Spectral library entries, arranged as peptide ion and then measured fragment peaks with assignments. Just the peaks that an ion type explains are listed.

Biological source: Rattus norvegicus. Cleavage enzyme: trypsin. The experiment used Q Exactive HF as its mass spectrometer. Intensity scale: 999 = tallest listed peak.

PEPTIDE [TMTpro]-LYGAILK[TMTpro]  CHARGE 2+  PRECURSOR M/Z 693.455
136.076	216	imm Y
305.214	500	intact tag
390.303	319	a1+
418.298	747	b1+
451.320	999	y1+
564.404	513	y2+
581.361	304	b2+
677.488	309	y3+
709.421	724	b4+
822.504	264	b5+
Probability correct: 95%

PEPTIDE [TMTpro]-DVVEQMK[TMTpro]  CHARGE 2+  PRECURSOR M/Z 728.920
305.214	85	intact tag
420.241	233	b1+
451.320	182	y1+
491.315	39	a2+
519.310	151	b2+
582.360	112	y2+
618.378	162	b3+
710.419	116	y3+
747.421	198	b4+
839.461	151	y4+
847.485	40	a5+
875.479	194	b5+
938.530	94	y5+
1006.520	104	b6+
1037.599	95	y6+
1456.831	999	precursor+
Probability correct: 99%

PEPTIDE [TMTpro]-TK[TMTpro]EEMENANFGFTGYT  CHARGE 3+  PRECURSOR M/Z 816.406
120.081	543	imm F
136.076	655	imm Y
265.118	69	y2-H2O+
283.129	75	y2+
322.140	126	y3-H2O+
967.607	75	b3+
1096.649	255	b4+
1227.690	260	b5+
1328.739	52	a6+
1356.732	373	b6+
1452.759	63	b7-H2O+
1470.775	594	b7+
1513.818	108	a8+
1523.800	53	b8-H2O+
1541.812	657	b8+
1627.859	132	a9+
1637.831	186	b9-H2O+
1655.854	999	b9+
1774.927	111	a10+
1802.923	320	b10+
1842.918	206	b11-NH3+
1859.944	457	b11+
Probability correct: 99%

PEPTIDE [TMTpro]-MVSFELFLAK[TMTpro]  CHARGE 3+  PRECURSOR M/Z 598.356
120.081	999	imm F
305.215	316	intact tag
451.320	899	y1+
522.357	544	y2+
535.323	102	b2+
604.344	127	b3-H2O+
622.355	215	b3+
635.441	245	y3+
769.424	218	b4+
898.466	825	b5+
1011.550	309	b6+
Probability correct: 99%

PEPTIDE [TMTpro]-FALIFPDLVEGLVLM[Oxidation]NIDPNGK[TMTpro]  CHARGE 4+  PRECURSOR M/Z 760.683
120.081	527	imm F
212.103	55	internal-PN
213.087	202	internal-PD
262.086	55	internal-M[Oxidation]N
305.215	62	intact tag
326.171	199	internal-PDL
360.155	92	internal-FPD
375.170	75	internal-LM[Oxidation]N
451.320	297	y1+
452.283	75	b1+
508.342	307	y2+
523.320	188	b2+
605.358	63	y3-NH3+
622.384	189	y3+
636.404	639	b3+
702.411	154	y4-NH3+
719.437	928	y4+
721.495	54	a4+
749.488	999	b4+
834.464	287	y5+
868.563	54	a5+
896.556	776	b5+
1108.636	252	b7+
1221.719	168	b8+
1320.790	106	b9+
Probability correct: 99%